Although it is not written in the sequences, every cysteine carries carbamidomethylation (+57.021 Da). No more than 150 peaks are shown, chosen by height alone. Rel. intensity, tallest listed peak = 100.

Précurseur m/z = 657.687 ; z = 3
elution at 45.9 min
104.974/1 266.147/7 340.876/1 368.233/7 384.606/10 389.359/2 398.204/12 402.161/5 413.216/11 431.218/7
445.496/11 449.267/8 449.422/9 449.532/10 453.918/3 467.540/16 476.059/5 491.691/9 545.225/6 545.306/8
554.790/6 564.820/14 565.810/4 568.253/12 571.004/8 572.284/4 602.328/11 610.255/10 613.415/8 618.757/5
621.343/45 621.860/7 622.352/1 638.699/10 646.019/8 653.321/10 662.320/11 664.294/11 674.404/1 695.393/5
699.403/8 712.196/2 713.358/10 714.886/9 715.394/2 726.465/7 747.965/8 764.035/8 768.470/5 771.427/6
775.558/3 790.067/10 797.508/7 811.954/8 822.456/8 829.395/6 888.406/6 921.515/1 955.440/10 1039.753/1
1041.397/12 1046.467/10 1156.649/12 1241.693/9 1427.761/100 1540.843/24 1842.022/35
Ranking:
  ESLTLWITDDANKVPIR: 0.90
Modified residues: none | Elemental formula: C88H143N23O28 | Bond coverage: 6 of 16 | Species: Flavobacterium johnsoniae | Observed mass: 1970.039 Da
Matched peaks:
- y6, 726.465
- y7 +A, 797.508
- y11, 1241.693
- y11²⁺, 621.343
- y12 +W, 1427.761
- y13 +L, 1540.843
- y16 +SLT, 1842.022
- y16²⁺, 921.515
- b4, 431.218
- y3-NH3, 368.233

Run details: The sample was obtained from Flavobacterium johnsoniae. The proteins were cleaved with trypsin. Run on timsTOF Pro.